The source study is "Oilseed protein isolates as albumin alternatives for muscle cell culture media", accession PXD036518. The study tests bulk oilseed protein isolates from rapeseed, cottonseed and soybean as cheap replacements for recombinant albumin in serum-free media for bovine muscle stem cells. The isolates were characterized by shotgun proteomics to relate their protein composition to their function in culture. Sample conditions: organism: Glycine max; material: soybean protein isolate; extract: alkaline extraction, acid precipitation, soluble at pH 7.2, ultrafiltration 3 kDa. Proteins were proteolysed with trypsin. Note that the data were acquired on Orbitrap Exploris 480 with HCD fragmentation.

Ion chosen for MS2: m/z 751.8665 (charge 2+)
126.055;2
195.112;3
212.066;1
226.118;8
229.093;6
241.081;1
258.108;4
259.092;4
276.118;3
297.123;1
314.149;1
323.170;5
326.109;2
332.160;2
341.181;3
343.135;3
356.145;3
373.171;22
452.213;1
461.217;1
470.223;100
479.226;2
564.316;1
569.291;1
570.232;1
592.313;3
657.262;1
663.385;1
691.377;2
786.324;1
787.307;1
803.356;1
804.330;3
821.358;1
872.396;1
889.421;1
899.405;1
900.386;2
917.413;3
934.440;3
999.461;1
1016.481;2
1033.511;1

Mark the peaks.
195.112 PP internal, 212.066 b2-NH3, 226.118 PQ internal, 229.093 b2, 258.108 y2-H2O, 259.092 y2-NH3, 276.118 y2, 314.149 PFS-H2O internal, 323.170 PPQ internal, 326.109 b3-NH3, 332.160 PFS internal, 343.135 b3, 356.145 y3-NH3, 373.171 y3, 452.213 y4-H2O, 470.223 y4, 479.226 PFSF internal, 569.291 y5, 570.232 b5-NH3, 592.313 PFSFL internal, 657.262 b6-NH3, 691.377 PFSFLV internal, 804.330 b7-NH3, 821.358 b7, 917.413 b8-NH3, 934.440 b8, 1016.481 b9-NH3, 1033.511 b9

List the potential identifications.
NNNPFSFLVPPQE (99%)

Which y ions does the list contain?
y2, y3, y4 and y5.